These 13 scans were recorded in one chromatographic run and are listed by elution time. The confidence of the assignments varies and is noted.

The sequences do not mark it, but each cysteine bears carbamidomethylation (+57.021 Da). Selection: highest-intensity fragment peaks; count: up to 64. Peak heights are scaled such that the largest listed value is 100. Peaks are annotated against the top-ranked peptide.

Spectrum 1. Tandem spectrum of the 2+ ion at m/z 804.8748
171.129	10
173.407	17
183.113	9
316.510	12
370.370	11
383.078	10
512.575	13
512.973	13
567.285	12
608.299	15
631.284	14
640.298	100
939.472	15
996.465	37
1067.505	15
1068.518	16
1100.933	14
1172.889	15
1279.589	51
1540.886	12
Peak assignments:
183.11,b2-H2O
567.29,y5
608.30,y13-CH4SO²⁺
631.28,y13-H2O²⁺
640.30,y13²⁺
996.47,y10
1067.51,y11
1279.59,y13
Candidate sequences:
#1 LSEPDAGSDVAAM(+15.99)TTK, 90%
Precursor mass error: +0.1 ppm
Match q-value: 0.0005
Protein: Acyl-CoA dehydrogenase (acdA3, A0A0D8FWK1)
Residues: 145-160
Neutral mass: 1607.735 Da

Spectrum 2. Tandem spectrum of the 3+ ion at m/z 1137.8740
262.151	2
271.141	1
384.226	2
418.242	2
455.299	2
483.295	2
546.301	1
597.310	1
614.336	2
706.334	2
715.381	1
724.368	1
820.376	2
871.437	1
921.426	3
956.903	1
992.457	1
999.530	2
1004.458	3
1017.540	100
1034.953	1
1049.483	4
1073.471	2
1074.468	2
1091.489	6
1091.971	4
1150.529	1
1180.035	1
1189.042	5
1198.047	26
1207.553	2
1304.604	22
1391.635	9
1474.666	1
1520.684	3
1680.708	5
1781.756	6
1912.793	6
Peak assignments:
262.15,y2
271.14,internal VNG
384.23,internal LVNG
418.24,y4
455.30,internal KLVN
546.30,y6
706.33,y7
724.37,b7
820.38,y8
871.44,b8
921.43,y9
992.46,y10
999.53,b9
1049.48,y11
1150.53,y12
1207.55,y13
1304.60,y14
1391.64,y15
1520.68,y16
1680.71,y17
1781.76,y18
Candidate sequences:
#1 N(+0.98)LLTSHGFKLVNGVM(+15.99)TCESPGTGATNCGAGVSR at M+2, 90%
Protein: Periplasmic oligopeptide-binding protein (oppA, A0A0D8FXN5)
Residues: 427-459
Neutral mass: 3410.600 Da (M+2 peak)

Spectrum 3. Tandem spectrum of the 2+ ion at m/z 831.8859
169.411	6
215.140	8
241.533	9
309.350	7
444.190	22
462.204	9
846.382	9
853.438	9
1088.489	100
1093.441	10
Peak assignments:
215.14,internal TI
444.19,b4-H2O
462.20,b4
1088.49,y10
Candidate sequences:
#1 M(+15.99)VNTIPIGETDDGRE, 60%
Neutral mass: 1661.757 Da

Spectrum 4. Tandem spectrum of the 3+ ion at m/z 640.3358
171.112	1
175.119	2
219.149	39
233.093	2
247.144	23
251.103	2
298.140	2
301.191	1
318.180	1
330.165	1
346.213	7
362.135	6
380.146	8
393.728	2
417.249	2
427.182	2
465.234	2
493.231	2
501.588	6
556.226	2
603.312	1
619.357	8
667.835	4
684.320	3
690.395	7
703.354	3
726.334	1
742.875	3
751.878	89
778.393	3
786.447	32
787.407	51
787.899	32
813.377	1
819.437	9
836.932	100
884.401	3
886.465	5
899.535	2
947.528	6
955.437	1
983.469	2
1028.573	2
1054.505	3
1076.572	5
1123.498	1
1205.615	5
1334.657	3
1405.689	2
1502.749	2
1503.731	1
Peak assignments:
171.11,internal VA
175.12,y1
219.15,a2
247.14,b2
298.14,internal PAQ(+0.98)
346.21,b3
417.25,b4
427.18,internal PAQ(+0.98)E
556.23,internal PAQ(+0.98)EQ(+0.98)
603.31,y10²⁺
619.36,y5
667.84,y11²⁺
684.32,internal PAQ(+0.98)EQ(+0.98)K
690.40,y6
703.35,y12²⁺
742.88,y13-H2O²⁺
751.88,y13²⁺
778.39,y14-H2O²⁺
819.44,y7
836.93,y15²⁺
886.47,y16²⁺
947.53,y8
955.44,b9-NH3
1076.57,y9
1205.62,y10
1334.66,y11
1405.69,y12
1502.75,y13
Candidate sequences:
#1 FVVAPAQ(+0.98)EQ(+0.98)KEAPYIAR, 99%
Precursor mass error: +1.0 ppm
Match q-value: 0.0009
Protein: Uncharacterized protein (FEAC_18960, A0A0D8FVY4)
Residues: 309-325
Neutral mass: 1917.986 Da

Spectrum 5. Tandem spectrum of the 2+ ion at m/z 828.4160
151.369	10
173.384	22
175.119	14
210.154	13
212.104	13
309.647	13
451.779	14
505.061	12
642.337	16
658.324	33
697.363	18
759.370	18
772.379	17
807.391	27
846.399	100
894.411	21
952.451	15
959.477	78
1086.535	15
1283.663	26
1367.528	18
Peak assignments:
175.12,y1
212.10,internal PN
642.34,y12²⁺
658.32,y6
697.36,b7
759.37,y7
846.40,y8
959.48,y9
1283.66,y12
Candidate sequences:
#1 SDLGPNLISTPQ(+0.98)GAER, 80%
Neutral mass: 1654.817 Da

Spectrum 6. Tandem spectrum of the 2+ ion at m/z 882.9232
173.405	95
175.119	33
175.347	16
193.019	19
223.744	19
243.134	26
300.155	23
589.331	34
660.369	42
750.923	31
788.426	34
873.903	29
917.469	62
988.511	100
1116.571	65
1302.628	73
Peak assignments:
175.12,y1
243.13,b2
300.16,b3
589.33,y5
660.37,y6
788.43,y7
917.47,y8
988.51,y9
1116.57,y10
1302.63,y12
Candidate sequences:
#1 LEGYGEQAQ(+0.98)QAAETLR, 95%
Precursor mass error: -0.4 ppm
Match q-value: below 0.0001
Protein: Chromosome partition protein Smc (smc1, A0A0D8FW87)
Residues: 234-249
Neutral mass: 1763.832 Da

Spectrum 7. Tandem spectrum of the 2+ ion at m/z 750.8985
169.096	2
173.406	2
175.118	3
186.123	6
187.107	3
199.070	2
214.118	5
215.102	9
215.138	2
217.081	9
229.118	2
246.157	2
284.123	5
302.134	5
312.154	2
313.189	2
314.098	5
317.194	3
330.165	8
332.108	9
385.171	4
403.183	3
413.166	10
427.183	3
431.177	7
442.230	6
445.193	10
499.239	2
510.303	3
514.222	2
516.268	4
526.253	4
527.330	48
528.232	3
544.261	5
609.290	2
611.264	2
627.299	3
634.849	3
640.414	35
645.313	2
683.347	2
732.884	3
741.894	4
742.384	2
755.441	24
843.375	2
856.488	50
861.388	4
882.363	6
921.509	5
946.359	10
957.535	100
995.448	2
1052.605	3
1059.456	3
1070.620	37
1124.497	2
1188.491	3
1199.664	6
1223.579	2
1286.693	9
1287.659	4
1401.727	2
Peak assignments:
175.12,y1
187.11,a2
199.07,internal SQ(+0.98)-H2O
215.10,b2
215.14,internal LT
217.08,internal SQ(+0.98)
229.12,internal DI
246.16,y2
284.12,b3-H2O
302.13,b3
312.15,internal SQ(+0.98)L-H2O
314.10,internal DSQ(+0.98)-H2O
317.19,y3
330.17,internal SQ(+0.98)L
332.11,internal DSQ(+0.98)
403.18,a4
413.17,b4-H2O
431.18,b4
445.19,internal DSQ(+0.98)L
510.30,y5-NH3
516.27,a5
526.25,b5-H2O
527.33,y5
544.26,b5
627.30,b6-H2O
634.85,y12-H2O²⁺
640.41,y6
645.31,b6
741.89,p-H2O²⁺
742.38,p-NH3²⁺
755.44,y7
843.38,b8-H2O
856.49,y8
861.39,b8
957.54,y9
1052.61,y10-H2O
1070.62,y10
1199.66,y11
1286.69,y12
1401.73,y13
Candidate sequences:
#1 VDSQ(+0.98)LTTDIPLAAR, 99%
Precursor mass error: -0.5 ppm
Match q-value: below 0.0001
Protein: histidine kinase (tcrY, A0A0D8FYA4)
Residues: 45-58
Neutral mass: 1499.782 Da

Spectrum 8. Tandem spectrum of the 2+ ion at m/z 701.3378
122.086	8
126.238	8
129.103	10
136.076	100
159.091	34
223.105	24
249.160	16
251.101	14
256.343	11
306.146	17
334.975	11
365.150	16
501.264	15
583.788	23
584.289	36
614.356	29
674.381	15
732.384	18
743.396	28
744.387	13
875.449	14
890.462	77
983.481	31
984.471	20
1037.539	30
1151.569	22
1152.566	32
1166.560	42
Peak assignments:
129.10,y1-H2O
136.08,imm(Y)
223.11,a2
251.10,b2
365.15,b3
501.26,y4
614.36,y5
743.40,y6
890.46,y7
1037.54,y8
1151.57,y9
1152.57,y9 isotope
Candidate sequences:
#1 YSNFFELQ(+0.98)QPK, 65%
#2 YSNFFELQQ(+0.98)PK, 35%
The site of the modification is ambiguous.
Protein: DSBA-like thioredoxin domain protein (FEAC_13840, A0A0D8FX86)
Residues: 208-218
Neutral mass: 1400.661 Da

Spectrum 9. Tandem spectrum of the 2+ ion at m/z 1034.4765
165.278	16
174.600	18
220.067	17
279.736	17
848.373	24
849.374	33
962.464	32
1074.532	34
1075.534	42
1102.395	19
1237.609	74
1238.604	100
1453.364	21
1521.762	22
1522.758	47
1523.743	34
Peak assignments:
848.37,y7
1074.53,y9
1075.53,y9 isotope
1237.61,y10
1238.60,y10 isotope
1521.76,y13
Candidate sequences:
#1 SSADGQ(+0.98)GNIYLLDSDDQIR, 30%
#2 SSADGQGN(+0.98)IYLLDSDDQIR, 20%
The site of the modification is ambiguous.
Neutral mass: 2066.938 Da

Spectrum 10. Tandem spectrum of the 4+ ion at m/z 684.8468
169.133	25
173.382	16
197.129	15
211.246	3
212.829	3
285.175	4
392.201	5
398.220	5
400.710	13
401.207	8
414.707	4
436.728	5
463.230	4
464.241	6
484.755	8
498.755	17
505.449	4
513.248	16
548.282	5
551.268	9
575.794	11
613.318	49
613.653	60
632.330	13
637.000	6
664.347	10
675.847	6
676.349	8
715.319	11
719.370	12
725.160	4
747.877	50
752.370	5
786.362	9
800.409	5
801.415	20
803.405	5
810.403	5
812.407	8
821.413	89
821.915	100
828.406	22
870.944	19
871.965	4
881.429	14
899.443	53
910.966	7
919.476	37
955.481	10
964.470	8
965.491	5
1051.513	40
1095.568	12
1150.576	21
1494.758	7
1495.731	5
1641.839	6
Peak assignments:
169.13,internal PV-CO
197.13,internal PV
392.20,y7-H2O²⁺
398.22,b3
401.21,y7²⁺
414.71,b6²⁺
464.24,y4
498.76,b8²⁺
513.25,b4
548.28,b9²⁺
551.27,y5
575.79,y10²⁺
613.32,y17³⁺
613.65,y17³⁺ isotope
632.33,y11²⁺
637.00,y18³⁺
664.35,y6
675.85,y12²⁺
676.35,y12²⁺ isotope
715.32,b5
719.37,y13²⁺
747.88,y14²⁺
800.41,a6
801.42,y7
810.40,b6-H2O
812.41,y15-H2O²⁺
821.41,y15²⁺
821.92,y15²⁺ isotope
828.41,b6
870.94,y16²⁺
881.43,b7-H2O
899.44,b7
910.97,y17-NH3²⁺
919.48,y17²⁺
964.47,y8
1051.51,y9
1095.57,b9
1150.58,y10
1494.76,y14
1641.84,y15
Candidate sequences:
#1 FLHDW(+15.99)LAPVFGSSLVSYHLSSTEK, 90%
Precursor mass error: -0.5 ppm
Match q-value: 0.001
Protein: NADH-quinone oxidoreductase subunit L (nuoL, A0A0D8FYQ5)
Residues: 482-505
Neutral mass: 2735.358 Da

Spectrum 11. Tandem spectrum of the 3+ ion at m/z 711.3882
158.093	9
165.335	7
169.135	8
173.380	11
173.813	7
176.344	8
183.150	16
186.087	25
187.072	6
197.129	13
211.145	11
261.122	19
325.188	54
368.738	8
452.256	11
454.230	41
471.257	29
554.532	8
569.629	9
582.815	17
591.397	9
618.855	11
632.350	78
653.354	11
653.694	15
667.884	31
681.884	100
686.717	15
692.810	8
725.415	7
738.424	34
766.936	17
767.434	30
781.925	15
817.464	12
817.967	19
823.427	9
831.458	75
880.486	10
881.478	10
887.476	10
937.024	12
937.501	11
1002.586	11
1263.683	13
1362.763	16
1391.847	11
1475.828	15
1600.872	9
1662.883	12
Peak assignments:
158.09,internal NA-CO
169.14,a2
183.15,internal PL-CO
186.09,internal NA
187.07,internal GE
197.13,b2
211.15,internal PL
261.12,y3
325.19,internal PLN
452.26,b10²⁺
454.23,y5-NH3
471.26,y5
632.35,b13²⁺
681.88,b14²⁺
738.42,b15²⁺
766.94,b16²⁺
767.43,b16²⁺ isotope
831.46,b17²⁺
881.48,y18-H2O²⁺
1002.59,b11
1263.68,b13
1362.76,b14
1475.83,b15
Candidate sequences:
#1 VPVGSGVLGHVFNVIGEPLNAG, 90%
Precursor mass error: +0.1 ppm
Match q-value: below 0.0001
Protein: ATP synthase subunit beta (atpD1, A0A0D8FYN2)
Residues: 97-118
Neutral mass: 2131.143 Da

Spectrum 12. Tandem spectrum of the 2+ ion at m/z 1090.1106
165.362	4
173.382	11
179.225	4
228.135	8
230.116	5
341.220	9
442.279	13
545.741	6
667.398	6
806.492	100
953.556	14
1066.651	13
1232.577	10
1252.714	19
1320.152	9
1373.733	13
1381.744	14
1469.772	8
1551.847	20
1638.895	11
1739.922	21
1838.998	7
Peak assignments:
228.14,b3
341.22,b4
442.28,y4
806.49,y8
953.56,y9
1066.65,y10
1252.71,y12
1373.73,b14
1381.74,y13
1551.85,y15
1638.90,y16
1739.92,y17
1839.00,y18
Candidate sequences:
#1 GAVLVTSGLQ(+0.98)GELFPPGLPVAR, 99%
Precursor mass error: +0.8 ppm
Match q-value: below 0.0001
Protein: Cell shape-determining protein MreC (mreC, A0A0D8FXX3)
Residues: 216-237
Neutral mass: 2178.207 Da

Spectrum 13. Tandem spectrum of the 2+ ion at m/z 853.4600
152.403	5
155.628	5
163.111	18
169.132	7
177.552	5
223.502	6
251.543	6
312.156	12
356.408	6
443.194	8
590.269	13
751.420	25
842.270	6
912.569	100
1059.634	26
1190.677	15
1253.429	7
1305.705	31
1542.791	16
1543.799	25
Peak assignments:
312.16,internal PVD
443.19,internal PVDM
590.27,internal PVDMF
751.42,y13²⁺
912.57,y8
1059.63,y9
1190.68,y10
1305.71,y11
Candidate sequences:
#1 GFPVDMFPVLFAIPR, 90%
Precursor mass error: -0.4 ppm
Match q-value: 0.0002
Protein: Citrate synthase (aarA, A0A0D8FWD8)
Residues: 369-383
Neutral mass: 1704.905 Da

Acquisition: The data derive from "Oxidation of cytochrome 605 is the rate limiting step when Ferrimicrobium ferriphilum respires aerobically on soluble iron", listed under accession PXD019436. Origin (species): Ferrimicrobium acidiphilum DSM 19497. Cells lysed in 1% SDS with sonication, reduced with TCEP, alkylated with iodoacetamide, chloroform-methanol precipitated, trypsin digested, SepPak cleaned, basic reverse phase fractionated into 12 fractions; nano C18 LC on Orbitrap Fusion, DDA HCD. The peptides come from proteins digested with trypsin. Note that the data were acquired on Orbitrap Fusion with HCD fragmentation.